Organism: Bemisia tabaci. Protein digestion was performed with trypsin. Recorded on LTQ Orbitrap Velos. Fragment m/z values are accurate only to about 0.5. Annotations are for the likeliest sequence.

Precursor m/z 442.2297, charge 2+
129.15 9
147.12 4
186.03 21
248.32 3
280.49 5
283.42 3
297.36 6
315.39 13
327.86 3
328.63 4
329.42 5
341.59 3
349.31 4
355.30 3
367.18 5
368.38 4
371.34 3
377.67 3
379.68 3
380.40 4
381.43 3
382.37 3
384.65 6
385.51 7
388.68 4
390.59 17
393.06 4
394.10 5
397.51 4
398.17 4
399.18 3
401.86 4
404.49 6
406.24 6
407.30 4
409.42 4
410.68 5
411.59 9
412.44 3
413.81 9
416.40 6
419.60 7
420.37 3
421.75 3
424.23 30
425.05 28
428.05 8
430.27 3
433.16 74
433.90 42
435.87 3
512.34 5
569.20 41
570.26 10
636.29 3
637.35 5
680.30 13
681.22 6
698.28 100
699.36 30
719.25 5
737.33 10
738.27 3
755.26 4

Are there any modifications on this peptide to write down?
No, there is none to report.

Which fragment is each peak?
y1 +K = 147.12 | y4 +TYT = 512.34 | y5 +G = 569.20 | y6 +E = 698.28 | y7^2 +K = 413.81 | b2 +GK = 186.03 | b3 +E = 315.39 | b6 +GTY = 636.29 | b7 +T = 737.33 | y1-18 = 129.15 | y6-18 = 680.30 | b7-18 = 719.25 | precursor-18^2 = 433.16 | y5 iso1 = 570.26 | y6 iso1 = 699.36 | b7 iso1 = 738.27

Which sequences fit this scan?
* GKEGTYTK (prob. 99%)

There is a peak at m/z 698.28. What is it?
The peak at m/z 698.28 belongs to y6, i.e. the last 6 residues (EGTYTK), charge 1+.